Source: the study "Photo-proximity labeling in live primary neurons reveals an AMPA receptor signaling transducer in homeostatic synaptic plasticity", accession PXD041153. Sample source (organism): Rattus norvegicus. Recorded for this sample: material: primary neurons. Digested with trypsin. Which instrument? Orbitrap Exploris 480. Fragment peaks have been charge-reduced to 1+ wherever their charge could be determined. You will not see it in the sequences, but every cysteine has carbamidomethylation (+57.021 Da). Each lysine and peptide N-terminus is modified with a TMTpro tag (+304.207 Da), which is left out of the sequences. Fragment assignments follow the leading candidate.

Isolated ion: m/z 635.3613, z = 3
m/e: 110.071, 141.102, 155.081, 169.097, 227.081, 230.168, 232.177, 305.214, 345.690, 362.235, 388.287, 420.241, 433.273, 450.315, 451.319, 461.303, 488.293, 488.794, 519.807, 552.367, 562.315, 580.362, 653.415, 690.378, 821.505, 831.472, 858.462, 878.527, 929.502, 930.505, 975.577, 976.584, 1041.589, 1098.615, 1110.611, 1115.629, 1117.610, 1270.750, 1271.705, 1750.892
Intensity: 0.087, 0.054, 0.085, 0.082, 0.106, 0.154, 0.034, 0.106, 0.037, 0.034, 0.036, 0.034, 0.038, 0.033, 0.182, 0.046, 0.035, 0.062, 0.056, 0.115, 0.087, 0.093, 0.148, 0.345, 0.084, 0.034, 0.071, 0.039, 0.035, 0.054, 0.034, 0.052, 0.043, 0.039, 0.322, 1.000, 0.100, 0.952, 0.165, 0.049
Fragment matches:
690.378: b3+
451.319: y1+
653.415: y3+
552.367: y2+
305.214: tag ion
562.315: b2+
821.505: y5+
858.462: b5+
878.527: y6+
433.273: b1+
488.293: y7++
929.502: b6+
975.577: y7+
Proposed sequence: QEQPAAPGPATTK (confident)
Modified residues: only the fixed ones
Error: -2.1 ppm
Bond coverage: 10 of 12
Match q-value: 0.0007
Protein's organism: Rattus norvegicus
Neutral mass: 1903.062 Da
Order not fixed by the main ion series: P4-A5, P9-A10